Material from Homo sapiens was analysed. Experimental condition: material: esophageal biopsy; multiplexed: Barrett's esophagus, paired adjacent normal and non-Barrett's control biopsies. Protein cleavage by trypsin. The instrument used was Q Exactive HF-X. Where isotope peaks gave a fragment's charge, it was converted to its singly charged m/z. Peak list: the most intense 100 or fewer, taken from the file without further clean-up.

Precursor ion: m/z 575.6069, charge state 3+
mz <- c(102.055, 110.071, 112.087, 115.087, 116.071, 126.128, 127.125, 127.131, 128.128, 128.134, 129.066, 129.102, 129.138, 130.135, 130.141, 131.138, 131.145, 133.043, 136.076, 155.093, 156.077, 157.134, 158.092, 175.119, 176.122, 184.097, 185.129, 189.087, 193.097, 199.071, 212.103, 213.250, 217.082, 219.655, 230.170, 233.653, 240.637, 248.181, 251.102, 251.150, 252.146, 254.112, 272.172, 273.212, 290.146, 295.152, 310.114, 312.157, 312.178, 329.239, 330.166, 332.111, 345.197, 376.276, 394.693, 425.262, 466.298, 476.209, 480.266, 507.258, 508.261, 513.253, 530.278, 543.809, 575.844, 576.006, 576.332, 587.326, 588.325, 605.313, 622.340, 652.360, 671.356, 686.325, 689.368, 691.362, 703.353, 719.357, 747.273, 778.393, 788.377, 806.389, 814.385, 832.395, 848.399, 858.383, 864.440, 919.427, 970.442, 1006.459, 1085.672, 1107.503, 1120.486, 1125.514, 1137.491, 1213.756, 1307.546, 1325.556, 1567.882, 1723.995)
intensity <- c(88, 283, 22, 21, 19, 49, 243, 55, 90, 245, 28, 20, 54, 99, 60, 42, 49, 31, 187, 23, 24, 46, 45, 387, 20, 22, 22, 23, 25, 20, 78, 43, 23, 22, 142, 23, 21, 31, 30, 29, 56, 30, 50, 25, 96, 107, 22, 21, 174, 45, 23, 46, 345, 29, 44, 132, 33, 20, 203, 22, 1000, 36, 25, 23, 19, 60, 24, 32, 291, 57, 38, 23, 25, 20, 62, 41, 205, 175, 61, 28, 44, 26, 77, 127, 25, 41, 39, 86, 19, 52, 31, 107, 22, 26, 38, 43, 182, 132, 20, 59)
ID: (+229.16)-DYPNSSEDYIHR
ID confidence: 99%
Not ruled out: none
Formula: C72[13C]4H110N19[15N]O26
Precursor error: -0.9 ppm
Intensity explained: 72%
Bonds covered: 11 of 11
Source protein: Probable ATP-dependent RNA helicase DDX5 (DDX5, P17844)
Protein's organism: Homo sapiens
Neutral mass: 1723.799 Da
Peptide ends: one end was not made by the enzyme
Residues the ladder does not order: none
Fragment annotation:
- 102.055: Imm-E
- 110.071: Imm-H
- 112.087: Imm-R-NH3
- 126.128: reporter ion
- 127.125: reporter ion
- 127.131: reporter ion
- 128.128: reporter ion
- 128.134: reporter ion
- 129.138: reporter ion
- 130.135: reporter ion
- 130.141: reporter ion
- 131.138: reporter ion
- 131.145: reporter ion
- 136.076: Imm-Y
- 158.092: y1-NH3
- 175.119: y1
- 176.122: y1 13C
- 189.087: SE-CO internal
- 199.071: SE-H2O internal
- 212.103: PN internal
- 217.082: SE internal
- 230.170: whole tag
- 251.150: IH internal
- 295.152: y2-NH3
- 312.178: y2
- 332.111: SED internal
- 345.197: b1
- 425.262: y3
- 480.266: a2
- 508.261: b2
- 588.325: y4
- 605.313: b3
- 686.325: y5-NH3
- 691.362: a4
- 703.353: y5
- 719.357: b4
- 778.393: a5
- 788.377: b5-H2O
- 806.389: b5
- 814.385: y6-H2O
- 832.395: y6
- 919.427: y7
- 1006.459: y8
- 1137.491: b8